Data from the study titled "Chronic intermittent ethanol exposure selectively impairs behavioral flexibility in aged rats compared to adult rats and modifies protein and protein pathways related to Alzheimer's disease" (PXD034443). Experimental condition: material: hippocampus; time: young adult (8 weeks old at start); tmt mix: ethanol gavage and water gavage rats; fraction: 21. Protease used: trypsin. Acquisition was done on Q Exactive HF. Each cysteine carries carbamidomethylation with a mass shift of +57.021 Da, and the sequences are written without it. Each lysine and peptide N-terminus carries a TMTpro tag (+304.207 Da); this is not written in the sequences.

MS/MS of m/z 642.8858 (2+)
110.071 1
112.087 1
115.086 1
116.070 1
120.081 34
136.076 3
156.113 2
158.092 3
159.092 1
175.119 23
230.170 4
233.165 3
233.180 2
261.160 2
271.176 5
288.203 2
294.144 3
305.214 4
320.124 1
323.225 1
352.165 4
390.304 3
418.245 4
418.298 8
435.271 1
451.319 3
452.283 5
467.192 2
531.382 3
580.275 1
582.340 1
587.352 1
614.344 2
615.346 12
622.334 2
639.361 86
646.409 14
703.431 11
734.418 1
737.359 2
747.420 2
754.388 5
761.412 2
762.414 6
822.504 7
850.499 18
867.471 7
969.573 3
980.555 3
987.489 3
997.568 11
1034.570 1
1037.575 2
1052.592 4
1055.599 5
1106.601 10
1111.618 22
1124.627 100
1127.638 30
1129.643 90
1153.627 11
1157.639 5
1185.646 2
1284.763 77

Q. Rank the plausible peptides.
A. LLDGFFIR (confidence 0.99)

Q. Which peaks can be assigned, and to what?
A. 112.09 imm(R-NH3), 120.08 imm(F), 158.09 y1-NH3, 175.12 y1, 271.18 y2-NH3, 288.20 y2, 305.21 whole tag, 320.12 internal DGF, 352.17 internal GFF, 390.30 a1, 418.25 y3-NH3, 418.30 b1, 435.27 y3, 467.19 internal DGFF, 531.38 b2, 582.34 y4, 622.33 y5-NH3, 639.36 y5, 646.41 b3, 703.43 b4, 737.36 y6-NH3, 754.39 y6, 822.50 a5, 850.50 b5, 867.47 y7, 969.57 a6, 997.57 b6, 1284.76 prec

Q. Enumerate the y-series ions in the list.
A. y1, y2, y3, y4, y5, y6 and y7.

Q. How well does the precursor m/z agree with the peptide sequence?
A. From the calculated m/z, 642.8854, an error of +0.6 ppm follows.

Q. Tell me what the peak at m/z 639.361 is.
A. The ion observed at m/z 639.361 is y5. It represents the last 5 residues (GFFIR), charge 1+.

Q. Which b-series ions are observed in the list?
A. b1, b2, b3, b4, b5 and b6.